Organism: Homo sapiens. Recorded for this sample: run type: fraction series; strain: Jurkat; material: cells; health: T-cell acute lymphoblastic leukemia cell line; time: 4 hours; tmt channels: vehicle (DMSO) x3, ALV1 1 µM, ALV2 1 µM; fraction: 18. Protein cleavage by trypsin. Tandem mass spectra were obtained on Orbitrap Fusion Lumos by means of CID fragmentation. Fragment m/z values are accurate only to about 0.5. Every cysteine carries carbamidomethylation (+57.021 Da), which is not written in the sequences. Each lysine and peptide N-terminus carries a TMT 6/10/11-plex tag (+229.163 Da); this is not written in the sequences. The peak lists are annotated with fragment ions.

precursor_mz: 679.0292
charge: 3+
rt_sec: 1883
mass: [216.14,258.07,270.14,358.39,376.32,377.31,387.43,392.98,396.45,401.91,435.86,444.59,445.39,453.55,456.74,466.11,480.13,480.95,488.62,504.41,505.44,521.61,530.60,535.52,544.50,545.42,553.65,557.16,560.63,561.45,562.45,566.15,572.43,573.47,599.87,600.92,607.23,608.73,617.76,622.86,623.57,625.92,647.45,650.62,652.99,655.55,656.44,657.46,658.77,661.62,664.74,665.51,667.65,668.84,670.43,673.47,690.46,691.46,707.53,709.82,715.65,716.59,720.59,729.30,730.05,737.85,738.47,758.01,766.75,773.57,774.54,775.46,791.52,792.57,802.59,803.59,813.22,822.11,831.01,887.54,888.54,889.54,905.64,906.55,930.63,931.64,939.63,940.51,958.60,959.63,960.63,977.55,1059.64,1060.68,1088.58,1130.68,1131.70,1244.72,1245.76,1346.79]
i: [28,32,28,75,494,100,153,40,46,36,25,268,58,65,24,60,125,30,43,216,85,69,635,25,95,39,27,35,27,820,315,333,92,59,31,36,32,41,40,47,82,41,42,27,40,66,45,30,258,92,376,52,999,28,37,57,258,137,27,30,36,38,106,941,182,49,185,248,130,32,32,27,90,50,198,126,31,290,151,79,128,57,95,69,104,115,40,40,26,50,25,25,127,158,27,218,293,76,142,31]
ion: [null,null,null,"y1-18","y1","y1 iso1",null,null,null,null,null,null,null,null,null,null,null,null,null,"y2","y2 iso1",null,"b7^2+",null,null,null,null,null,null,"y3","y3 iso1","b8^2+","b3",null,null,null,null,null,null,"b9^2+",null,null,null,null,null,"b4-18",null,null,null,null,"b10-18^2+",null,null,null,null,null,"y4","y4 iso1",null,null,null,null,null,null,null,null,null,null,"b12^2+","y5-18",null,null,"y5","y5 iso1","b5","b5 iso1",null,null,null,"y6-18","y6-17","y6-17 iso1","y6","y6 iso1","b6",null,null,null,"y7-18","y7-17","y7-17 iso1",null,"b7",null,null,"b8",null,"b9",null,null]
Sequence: TLQTEQEANTEGQK (confidence 0.99)
PTMs: only the fixed ones | Molecular formula: C79[13C]8H145N21[15N]2O32 | Error: +1.1 ppm | Intensity explained: 46% | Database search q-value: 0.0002 | From protein: A-kinase anchor protein 9 (AKAP9, Q99996) | Taxon: Homo sapiens | Precursor neutral mass: 2034.066 Da | Stretches of unproven order: T1-Q3, T4-E5